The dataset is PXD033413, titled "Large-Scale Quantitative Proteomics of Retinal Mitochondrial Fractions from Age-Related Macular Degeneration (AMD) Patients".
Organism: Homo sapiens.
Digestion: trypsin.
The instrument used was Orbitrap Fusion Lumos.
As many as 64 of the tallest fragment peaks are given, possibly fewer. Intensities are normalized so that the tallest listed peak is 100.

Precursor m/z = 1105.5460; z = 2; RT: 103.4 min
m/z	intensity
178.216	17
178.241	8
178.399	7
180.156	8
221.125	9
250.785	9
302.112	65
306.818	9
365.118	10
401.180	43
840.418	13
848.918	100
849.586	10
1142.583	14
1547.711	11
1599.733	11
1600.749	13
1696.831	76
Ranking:
1) DWVIPPISC(+57.02)PENEKGPFPK (prob. 0.60)
Fragment assignments: {"b2": 302.112, "b3": 401.180, "y15 2+": 848.918, "y10": 1142.583, "y15": 1696.831}